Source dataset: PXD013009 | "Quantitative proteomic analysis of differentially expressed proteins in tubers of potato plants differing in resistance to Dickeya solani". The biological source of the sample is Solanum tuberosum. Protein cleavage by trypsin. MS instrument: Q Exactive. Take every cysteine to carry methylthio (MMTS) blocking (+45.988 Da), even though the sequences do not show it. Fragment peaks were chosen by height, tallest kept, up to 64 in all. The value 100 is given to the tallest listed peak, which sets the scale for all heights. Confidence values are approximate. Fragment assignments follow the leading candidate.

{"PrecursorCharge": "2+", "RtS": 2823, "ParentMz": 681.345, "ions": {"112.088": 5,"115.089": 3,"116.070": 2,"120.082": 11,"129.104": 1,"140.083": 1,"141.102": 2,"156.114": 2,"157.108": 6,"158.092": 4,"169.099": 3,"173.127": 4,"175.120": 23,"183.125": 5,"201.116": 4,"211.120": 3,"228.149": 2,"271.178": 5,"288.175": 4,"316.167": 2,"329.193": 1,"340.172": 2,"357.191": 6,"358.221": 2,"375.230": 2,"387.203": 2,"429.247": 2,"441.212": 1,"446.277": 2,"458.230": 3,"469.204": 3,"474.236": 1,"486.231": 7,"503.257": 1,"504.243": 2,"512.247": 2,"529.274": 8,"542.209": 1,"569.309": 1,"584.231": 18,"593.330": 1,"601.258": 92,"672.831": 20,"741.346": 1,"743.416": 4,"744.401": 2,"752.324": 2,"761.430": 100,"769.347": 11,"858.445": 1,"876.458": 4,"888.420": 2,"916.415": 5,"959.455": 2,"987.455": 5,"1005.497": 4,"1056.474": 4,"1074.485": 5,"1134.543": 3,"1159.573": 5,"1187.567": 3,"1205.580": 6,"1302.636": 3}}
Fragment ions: 175.120 is y1, 375.230 is y3, 446.277 is y4, 761.430 is y7, 876.458 is y8, 1005.497 is y9, 503.257 is y9^2+, 1134.543 is y10, 1205.580 is y11, 228.149 is b2, 357.191 is b3, 486.231 is b4, 601.258 is b5, 769.347 is b7, 916.415 is b8, 987.455 is b9, 1074.485 is b10, 1187.567 is b11, 157.108 is y1-18, 158.092 is y1-17, 271.178 is y2-17, 429.247 is y4-17, 743.416 is y7-18, 744.401 is y7-17, 858.445 is y8-18, 211.120 is b2-17, 469.204 is b4-17, 584.231 is b5-17, 752.324 is b7-17, 1056.474 is b10-18, 329.193 is a3, 888.420 is a8, 959.455 is a9, 1159.573 is a11, 672.831 is prec-17^2+, 141.102 is int(PA-28), 169.099 is int(PA), 316.167 is int(PAF), 387.203 is int(PAFA), 474.236 is int(PAFAS), 112.088 is imm. R-17, 120.082 is imm. F
Putative peptide: RAEEDPAFASIR
Estimated confidence: 99%
Lower-ranked matches: none
Elemental formula: C58H92N18O20
Bond coverage: 10 of 11